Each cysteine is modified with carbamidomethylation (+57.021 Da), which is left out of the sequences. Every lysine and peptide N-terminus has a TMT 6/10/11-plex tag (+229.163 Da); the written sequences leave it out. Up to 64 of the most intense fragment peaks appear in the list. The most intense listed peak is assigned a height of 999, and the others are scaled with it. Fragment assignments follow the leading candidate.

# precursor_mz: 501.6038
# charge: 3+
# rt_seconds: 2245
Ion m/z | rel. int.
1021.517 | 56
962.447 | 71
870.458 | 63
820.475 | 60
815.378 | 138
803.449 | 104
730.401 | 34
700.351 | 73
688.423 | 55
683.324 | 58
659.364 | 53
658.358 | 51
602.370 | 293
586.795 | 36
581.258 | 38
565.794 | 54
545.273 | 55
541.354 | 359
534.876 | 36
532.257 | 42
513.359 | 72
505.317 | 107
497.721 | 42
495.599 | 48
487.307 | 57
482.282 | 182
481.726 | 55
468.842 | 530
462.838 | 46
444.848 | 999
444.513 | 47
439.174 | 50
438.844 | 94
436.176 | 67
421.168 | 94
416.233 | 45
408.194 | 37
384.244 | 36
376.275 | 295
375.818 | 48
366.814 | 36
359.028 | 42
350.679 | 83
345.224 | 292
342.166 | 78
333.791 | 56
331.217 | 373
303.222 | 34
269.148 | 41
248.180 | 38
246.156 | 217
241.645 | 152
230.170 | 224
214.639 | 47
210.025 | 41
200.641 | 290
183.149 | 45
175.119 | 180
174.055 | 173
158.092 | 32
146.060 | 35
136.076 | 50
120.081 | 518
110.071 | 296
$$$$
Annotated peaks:
175.119,y1
246.156,y2
345.224,y3
482.282,y4
241.645,y4^2+
700.351,y5
350.679,y5^2+
815.378,y6
408.194,y6^2+
962.447,y7
481.726,y7^2+
586.795,y9^2+
331.217,b1
541.354,b3
688.423,b4
803.449,b5
1021.517,b6
158.092,y1-NH3
683.324,y5-NH3
342.166,y5-NH3^2+
303.222,a1
513.359,a3
495.599,precursor-H2O^3+
110.071,H immonium
120.081,F immonium
230.170,intact tag
ID: TPLFDW[+31.9898]HVAR
Probability: 90%
Modifications: dioxidation on W6
Molecular formula: C67[13C]4H104N17[15N]O18
Error: +1.0 ppm
Explained intensity: 47%
Backbone bonds with an ion: 8 of 9
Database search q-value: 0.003
Species: Oceanidesulfovibrio marinus
Measured neutral mass: 1501.790 Da

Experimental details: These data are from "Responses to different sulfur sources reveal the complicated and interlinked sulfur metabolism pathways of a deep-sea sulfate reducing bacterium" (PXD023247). Biological source: Oceanidesulfovibrio marinus. The sample: run type: fraction series; strain: CS1; material: cells. Proteins were subjected to digestion with trypsin. Acquisition: HCD on Q Exactive Plus.